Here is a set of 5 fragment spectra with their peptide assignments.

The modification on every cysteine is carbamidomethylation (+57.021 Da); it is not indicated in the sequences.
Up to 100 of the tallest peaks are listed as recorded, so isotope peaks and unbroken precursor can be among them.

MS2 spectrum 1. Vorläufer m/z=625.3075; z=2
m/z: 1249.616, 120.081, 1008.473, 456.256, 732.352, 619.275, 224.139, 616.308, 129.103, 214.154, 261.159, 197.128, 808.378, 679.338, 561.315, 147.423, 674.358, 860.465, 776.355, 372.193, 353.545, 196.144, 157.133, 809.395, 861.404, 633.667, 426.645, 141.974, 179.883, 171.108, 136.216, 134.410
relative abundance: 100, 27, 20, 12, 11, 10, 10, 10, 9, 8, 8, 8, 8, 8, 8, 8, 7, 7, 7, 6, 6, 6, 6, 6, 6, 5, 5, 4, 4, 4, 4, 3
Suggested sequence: QLFEIDNENK
Confidence: 99%
Mass error: +1.5 ppm; Bond coverage: 4 of 9; From protein: Protein lava lamp-like (LOC113508037, A0A7E5X0V2); Location: 1562-1571
Peak labels: 261.16 (y2 +NK), 619.28 (y5 +DNE), 861.40 (y7 +EI), 1008.47 (y8 +F), 129.10 (y1-H2O), 224.14 (b2-H2O), 372.19 (b3-NH3), 214.15 (a2), 616.31 (precursor-H2O 2+), 1249.62 (precursor), 120.08 (imm(F))

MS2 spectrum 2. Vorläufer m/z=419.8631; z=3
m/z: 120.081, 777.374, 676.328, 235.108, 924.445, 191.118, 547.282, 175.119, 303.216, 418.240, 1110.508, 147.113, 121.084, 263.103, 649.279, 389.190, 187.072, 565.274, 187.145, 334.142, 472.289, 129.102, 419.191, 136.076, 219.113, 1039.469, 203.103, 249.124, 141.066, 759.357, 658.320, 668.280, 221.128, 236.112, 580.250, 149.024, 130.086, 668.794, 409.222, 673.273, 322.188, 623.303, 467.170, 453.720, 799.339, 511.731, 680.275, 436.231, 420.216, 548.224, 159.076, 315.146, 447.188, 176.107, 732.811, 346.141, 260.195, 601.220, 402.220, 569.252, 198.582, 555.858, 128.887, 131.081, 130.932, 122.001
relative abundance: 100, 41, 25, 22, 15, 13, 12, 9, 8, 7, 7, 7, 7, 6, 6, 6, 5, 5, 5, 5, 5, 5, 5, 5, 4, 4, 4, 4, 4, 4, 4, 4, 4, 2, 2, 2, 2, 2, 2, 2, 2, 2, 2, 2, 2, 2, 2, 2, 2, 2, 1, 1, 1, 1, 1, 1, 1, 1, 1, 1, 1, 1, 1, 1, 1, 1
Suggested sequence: FADFTEEDRK
Confidence: 99%
Mass error: +0.1 ppm; Bond coverage: 9 of 9; From protein: Cysteine proteinase 15A-like (LOC113491911, A0A7E5V9F9); Location: 84-93
Peak labels: 147.11 (y1 +K), 303.22 (y2 +R), 418.24 (y3 +D), 547.28 (y4 +E), 676.33 (y5 +E), 777.37 (y6 +T), 389.19 (y6 2+), 924.45 (y7 +F), 1039.47 (y8 +D), 1110.51 (y9 +A), 219.11 (b2 +FA), 334.14 (b3 +D), 129.10 (y1-H2O), 130.09 (y1-NH3), 658.32 (y5-H2O), 759.36 (y6-H2O), 453.72 (y7-H2O 2+), 511.73 (y8-NH3 2+), 191.12 (a2), 159.08 (internal AD-CO), 187.07 (internal AD), 221.13 (internal FT-CO), 235.11 (internal DF-CO), 249.12 (internal FT), 263.10 (internal DF), 120.08 (imm(F)), 121.08 (imm(F) M+1), 236.11 (internal DF-CO M+1)

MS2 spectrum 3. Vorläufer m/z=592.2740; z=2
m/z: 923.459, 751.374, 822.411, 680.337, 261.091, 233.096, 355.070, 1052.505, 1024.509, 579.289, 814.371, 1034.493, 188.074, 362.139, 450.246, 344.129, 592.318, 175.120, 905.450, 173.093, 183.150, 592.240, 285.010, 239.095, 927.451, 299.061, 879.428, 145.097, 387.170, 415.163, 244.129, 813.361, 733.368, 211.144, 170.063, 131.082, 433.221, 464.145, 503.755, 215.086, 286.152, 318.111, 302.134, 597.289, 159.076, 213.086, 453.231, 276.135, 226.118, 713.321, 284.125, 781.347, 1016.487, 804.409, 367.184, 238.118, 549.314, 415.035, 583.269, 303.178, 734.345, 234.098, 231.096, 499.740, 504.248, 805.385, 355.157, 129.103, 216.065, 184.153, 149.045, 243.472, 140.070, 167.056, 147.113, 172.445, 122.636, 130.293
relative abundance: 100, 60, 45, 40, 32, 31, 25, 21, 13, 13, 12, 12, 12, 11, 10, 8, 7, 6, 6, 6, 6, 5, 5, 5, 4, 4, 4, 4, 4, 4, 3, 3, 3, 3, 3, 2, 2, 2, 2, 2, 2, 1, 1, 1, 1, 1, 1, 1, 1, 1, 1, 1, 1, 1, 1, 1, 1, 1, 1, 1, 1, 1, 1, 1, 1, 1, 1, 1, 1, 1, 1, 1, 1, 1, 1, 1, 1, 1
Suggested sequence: METAATEFQR
Confidence: 99%
Mass error: -0.4 ppm; Bond coverage: 9 of 9
Peak labels: 175.12 (y1 +R), 303.18 (y2 +Q), 450.25 (y3 +F), 579.29 (y4 +E), 680.34 (y5 +T), 751.37 (y6 +A), 822.41 (y7 +A), 923.46 (y8 +T), 1052.51 (y9 +E), 261.09 (b2 +ME), 362.14 (b3 +T), 286.15 (y2-NH3), 433.22 (y3-NH3), 733.37 (y6-H2O), 734.35 (y6-NH3), 367.18 (y6-H2O 2+), 804.41 (y7-H2O), 805.39 (y7-NH3), 905.45 (y8-H2O), 453.23 (y8-H2O 2+), 1034.49 (y9-H2O), 344.13 (b3-H2O), 415.16 (b4-H2O), 233.10 (a2), 583.27 (precursor-H2O 2+), 145.10 (internal TA-CO), 173.09 (internal TA), 213.09 (internal ET-H2O), 226.12 (internal TAA-H2O), 231.10 (internal ET), 244.13 (internal TAA), 276.14 (internal FQ), 284.13 (internal ETA-H2O), 302.13 (internal ETA), 234.10 (a2 M+1)

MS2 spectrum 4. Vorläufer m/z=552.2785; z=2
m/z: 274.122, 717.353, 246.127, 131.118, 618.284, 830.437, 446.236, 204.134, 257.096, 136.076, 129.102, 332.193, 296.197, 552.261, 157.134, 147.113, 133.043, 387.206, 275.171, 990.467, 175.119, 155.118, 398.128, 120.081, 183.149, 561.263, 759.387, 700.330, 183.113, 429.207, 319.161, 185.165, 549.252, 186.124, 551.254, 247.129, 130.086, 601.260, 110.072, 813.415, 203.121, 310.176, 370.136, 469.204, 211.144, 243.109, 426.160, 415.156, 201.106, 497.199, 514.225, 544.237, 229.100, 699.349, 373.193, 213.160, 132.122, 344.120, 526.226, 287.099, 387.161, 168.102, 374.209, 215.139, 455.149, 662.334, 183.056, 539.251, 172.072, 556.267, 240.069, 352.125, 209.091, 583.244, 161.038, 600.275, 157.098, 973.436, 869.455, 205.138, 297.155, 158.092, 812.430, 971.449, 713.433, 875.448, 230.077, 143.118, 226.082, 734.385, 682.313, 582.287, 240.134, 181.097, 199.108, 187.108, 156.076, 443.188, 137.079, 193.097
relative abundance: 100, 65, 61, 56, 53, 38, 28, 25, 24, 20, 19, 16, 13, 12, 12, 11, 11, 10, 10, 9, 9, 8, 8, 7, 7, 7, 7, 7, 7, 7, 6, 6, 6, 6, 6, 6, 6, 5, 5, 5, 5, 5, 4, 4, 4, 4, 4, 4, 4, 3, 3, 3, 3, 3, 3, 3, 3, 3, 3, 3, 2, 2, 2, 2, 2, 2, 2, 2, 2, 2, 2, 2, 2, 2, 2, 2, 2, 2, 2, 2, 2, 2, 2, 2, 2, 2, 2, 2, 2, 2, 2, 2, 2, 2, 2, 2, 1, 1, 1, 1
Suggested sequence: ICIVGDNGAGK
Confidence: 99%
Mass error: -1.5 ppm; Bond coverage: 10 of 10
Peak labels: 147.11 (y1 +K), 204.13 (y2 +G), 275.17 (y3 +A), 332.19 (y4 +G), 446.24 (y5 +N), 561.26 (y6 +D), 618.28 (y7 +G), 717.35 (y8 +V), 830.44 (y9 +I), 990.47 (y10 +C), 274.12 (b2 +IC), 387.21 (b3 +I), 129.10 (y1-H2O), 130.09 (y1-NH3), 186.12 (y2-H2O), 187.11 (y2-NH3), 429.21 (y5-NH3), 544.24 (y6-NH3), 600.28 (y7-H2O), 601.26 (y7-NH3), 699.35 (y8-H2O), 700.33 (y8-NH3), 812.43 (y9-H2O), 813.42 (y9-NH3), 973.44 (y10-NH3), 246.13 (a2), 157.10 (internal VG), 172.07 (internal NG), 185.17 (internal IV-CO), 213.16 (internal IV), 230.08 (internal DN), 243.11 (internal NGA), 287.10 (internal GDN), 344.12 (internal GDNG), 373.19 (internal CIV), 133.04 (imm(C(cam))), 205.14 (y2 M+1), 247.13 (a2 M+1)

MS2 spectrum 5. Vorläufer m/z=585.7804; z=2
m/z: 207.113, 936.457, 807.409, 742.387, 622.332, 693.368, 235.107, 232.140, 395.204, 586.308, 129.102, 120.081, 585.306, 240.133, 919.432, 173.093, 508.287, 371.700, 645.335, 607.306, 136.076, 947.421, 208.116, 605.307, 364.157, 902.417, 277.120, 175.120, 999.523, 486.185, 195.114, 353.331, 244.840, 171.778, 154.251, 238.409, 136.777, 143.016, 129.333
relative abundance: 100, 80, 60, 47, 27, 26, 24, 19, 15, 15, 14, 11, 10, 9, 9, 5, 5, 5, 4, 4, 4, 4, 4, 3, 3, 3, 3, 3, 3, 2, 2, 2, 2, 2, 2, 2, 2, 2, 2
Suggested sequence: SFENANLYGR
Confidence: 99%
Mass error: -0.2 ppm; Bond coverage: 8 of 9; From protein: Uncharacterized protein LOC113508997 (LOC113508997, A0A7E5X488); Location: 189-198
Peak labels: 175.12 (y1 +R), 232.14 (y2 +G), 395.20 (y3 +Y), 508.29 (y4 +L), 622.33 (y5 +N), 693.37 (y6 +A), 807.41 (y7 +N), 936.46 (y8 +E), 235.11 (b2 +SF), 605.31 (y5-NH3), 919.43 (y8-NH3), 207.11 (a2), 277.12 (internal FE), 120.08 (imm(F)), 136.08 (imm(Y)), 208.12 (a2 M+1)

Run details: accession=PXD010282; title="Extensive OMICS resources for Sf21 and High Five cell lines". Species in the dataset: Spodoptera frugiperda and Trichoplusia ni. The protease used was trypsin. Charge deconvolution was applied to those fragments whose charge was readable.